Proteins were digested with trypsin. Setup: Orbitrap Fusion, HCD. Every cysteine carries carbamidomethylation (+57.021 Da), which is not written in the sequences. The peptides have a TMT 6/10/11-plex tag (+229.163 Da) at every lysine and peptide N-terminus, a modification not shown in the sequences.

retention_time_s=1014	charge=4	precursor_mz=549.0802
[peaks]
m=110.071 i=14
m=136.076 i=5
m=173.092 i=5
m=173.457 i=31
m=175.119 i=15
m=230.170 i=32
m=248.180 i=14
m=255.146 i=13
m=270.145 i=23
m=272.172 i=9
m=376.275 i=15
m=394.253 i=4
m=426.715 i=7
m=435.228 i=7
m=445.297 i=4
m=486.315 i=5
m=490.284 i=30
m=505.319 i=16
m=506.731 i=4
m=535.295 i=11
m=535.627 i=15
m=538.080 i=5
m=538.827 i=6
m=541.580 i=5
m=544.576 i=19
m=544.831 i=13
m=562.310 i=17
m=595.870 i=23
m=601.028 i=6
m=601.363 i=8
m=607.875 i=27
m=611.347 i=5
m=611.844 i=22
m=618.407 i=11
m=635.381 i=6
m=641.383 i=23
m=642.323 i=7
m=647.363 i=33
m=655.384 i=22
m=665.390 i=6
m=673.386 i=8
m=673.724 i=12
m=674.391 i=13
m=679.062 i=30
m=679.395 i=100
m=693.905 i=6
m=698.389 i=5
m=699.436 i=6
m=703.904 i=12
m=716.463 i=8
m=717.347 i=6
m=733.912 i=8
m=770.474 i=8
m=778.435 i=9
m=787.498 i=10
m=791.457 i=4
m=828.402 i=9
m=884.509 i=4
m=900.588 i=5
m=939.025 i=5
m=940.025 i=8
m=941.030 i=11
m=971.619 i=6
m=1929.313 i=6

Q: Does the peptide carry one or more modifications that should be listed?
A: No, none.

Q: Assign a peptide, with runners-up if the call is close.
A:
- YNKDGSVAIASKPR, probability 99%

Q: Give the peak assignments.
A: y1 = 175.12; y2 = 272.17; y4 = 716.46; y5 = 787.50; y5++ = 394.25; y6 = 900.59; y7 = 971.62; y7++ = 486.32; y10++ = 607.88; y11++ = 665.39; y13+++ = 601.03; b4++ = 490.28; b6++ = 562.31; b7++ = 611.84; b8++ = 647.36; b9++ = 703.90; b12+++ = 641.38; y2-NH3 = 255.15; y4-NH3 = 699.44; y5-NH3 = 770.47; precursor-H2O++++ = 544.58; imm Y = 136.08; cleaved tag = 230.17; precursor-H2O++++ iso1 = 544.83; y13+++ iso1 = 601.36